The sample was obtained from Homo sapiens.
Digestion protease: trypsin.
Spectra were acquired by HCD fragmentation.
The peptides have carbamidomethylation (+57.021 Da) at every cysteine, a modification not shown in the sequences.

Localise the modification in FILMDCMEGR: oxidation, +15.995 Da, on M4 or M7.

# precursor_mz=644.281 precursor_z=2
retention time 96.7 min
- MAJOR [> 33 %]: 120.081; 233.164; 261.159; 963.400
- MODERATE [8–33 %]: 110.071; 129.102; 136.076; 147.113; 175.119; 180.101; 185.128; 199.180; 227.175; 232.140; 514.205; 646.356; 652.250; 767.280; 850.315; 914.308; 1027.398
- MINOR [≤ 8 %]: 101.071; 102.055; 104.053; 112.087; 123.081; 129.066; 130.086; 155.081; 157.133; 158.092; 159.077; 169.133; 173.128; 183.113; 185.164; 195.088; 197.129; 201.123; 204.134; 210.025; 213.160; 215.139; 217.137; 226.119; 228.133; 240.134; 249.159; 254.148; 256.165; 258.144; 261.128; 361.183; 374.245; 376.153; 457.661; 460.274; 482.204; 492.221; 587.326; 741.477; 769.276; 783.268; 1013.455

site: M4 | peptide: FILM[Oxidation]DCMEGR. With the modification on M4 there is a fit to y4 at 492.221, y5 at 652.250 and y6 at 767.280; with it on M7 there is not.

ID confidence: 99%
Marked peaks:
y1 175.119
y2 232.140
y3 361.183
y4 492.221
y5 652.250
y6 767.280
y7 914.308
y7(2+) 457.661
y8 1027.398
y8(2+) 514.205
b2 261.159
b3 374.245
y1-NH3 158.092
y7-CH4SO 850.315
y8-CH4SO 963.400
y8-CH4SO(2+) 482.204
a2 233.164
IL-CO internal 199.180
IL internal 227.175
LM[Oxidation] internal 261.128
LM[Oxidation]D internal 376.153
immonium E 102.055
immonium M 104.053
immonium R-NH3 112.087
immonium F 120.081